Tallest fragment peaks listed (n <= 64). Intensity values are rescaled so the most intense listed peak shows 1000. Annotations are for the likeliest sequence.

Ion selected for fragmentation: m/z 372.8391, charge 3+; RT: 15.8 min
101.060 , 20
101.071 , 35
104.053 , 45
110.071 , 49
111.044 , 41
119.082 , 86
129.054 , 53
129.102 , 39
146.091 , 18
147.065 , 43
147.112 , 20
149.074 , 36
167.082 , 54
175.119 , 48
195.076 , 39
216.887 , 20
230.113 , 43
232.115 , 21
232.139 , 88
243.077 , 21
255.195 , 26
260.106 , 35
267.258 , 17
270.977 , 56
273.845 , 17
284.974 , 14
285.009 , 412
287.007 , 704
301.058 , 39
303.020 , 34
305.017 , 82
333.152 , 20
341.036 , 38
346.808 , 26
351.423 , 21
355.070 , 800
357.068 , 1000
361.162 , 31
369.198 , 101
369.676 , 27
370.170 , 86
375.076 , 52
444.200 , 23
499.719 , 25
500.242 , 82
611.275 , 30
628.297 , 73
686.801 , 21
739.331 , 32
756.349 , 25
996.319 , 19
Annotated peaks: 175.119 (y1) | 232.139 (y2) | 369.198 (y3) | 500.242 (y4) | 628.297 (y5) | 756.349 (y6) | 444.200 (y7 2+) | 230.113 (b2) | 611.275 (y5-NH3) | 739.331 (y6-NH3) | 370.170 (y6-NH3 2+) | 499.719 (y8-NH3 2+) | 101.071 (immonium Q) | 104.053 (immonium M) | 110.071 (immonium H)
Best match: TQMQQMHGR - confident
PTMs: none | Theoretical neutral mass: 1115.4964 Da | Precursor error: -0.9 ppm | Bonds covered: 7 of 8 | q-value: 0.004 | Order not shown by the fragments: T1-Q2

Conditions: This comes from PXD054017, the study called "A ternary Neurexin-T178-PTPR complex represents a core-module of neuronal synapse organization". Organisms in this study: Mus musculus and Rattus norvegicus. Protease used: trypsin.